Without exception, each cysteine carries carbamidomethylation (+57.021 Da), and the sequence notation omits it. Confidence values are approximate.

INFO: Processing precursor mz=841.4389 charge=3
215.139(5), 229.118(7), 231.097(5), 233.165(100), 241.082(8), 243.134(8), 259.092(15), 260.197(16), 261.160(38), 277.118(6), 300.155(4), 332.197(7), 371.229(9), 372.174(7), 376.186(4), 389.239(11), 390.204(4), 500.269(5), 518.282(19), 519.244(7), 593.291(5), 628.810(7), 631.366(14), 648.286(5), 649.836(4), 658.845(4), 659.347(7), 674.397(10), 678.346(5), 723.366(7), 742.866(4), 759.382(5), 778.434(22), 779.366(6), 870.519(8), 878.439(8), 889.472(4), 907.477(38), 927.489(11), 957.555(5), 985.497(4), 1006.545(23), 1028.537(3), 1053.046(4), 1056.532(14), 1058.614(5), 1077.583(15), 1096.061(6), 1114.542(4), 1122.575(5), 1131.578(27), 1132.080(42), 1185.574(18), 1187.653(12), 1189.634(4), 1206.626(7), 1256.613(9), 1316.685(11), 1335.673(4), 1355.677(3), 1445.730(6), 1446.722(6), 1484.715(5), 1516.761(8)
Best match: FIASVRPVSTEEEAVEFIEELK
Probability: 99%
Monoisotopic mass: 2521.2952 Da
Precursor error: -0.1 ppm
Explained intensity: 79%
Protein match: Uncharacterized protein family UPF0029, Impact, N-terminal protein (Cthe_2078, A3DH56)
Position in protein: 24-45
Observed mass: 2521.295 Da
Order taken from the database: F1-I2, S4-R6, P7-V8, T10-E11, L21-K22
Marked peaks: 260.197 is y2; 389.239 is y3; 518.282 is y4; 631.366 is y5; 778.434 is y6; 907.477 is y7; 1006.545 is y8; 1077.583 is y9; 1206.626 is y10; 1335.673 is y11; 1096.061 is y19++; 1131.578 is y20++; 261.160 is b2; 332.197 is b3; 674.397 is b6; 870.519 is b8; 957.555 is b9; 1316.685 is b12; 658.845 is b12++; 1445.730 is b13; 723.366 is b13++; 1516.761 is b14; 371.229 is y3-H2O; 500.269 is y4-H2O; 889.472 is y7-H2O; 1122.575 is y20-H2O++; 649.836 is b12-H2O++; 233.165 is a2; 215.139 is int. IE-CO; 229.118 is int. VE; 231.097 is int. TE; 241.082 is int. EE-H2O; 243.134 is int. IE; 259.092 is int. EE; 277.118 is int. EF; 300.155 is int. EAV; 372.174 is int. IEE; 376.186 is int. VEF; 390.204 is int. EFI; 519.244 is int. EFIE; 1132.080 is y20++ M+1; 1446.722 is b13 M+1

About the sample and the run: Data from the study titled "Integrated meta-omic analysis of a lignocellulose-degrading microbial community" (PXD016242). Recorded for this sample: organism: SEM1b microbial consortium (Ruminiclostridium thermocellum, Coprothermobacter proteolyticus, Methanothermobacter thermautotrophicus and others); material: cells from culture; medium: spruce cellulose medium; time: 13 h. Digestion of the proteins employed trypsin. Acquired on Q Exactive with HCD.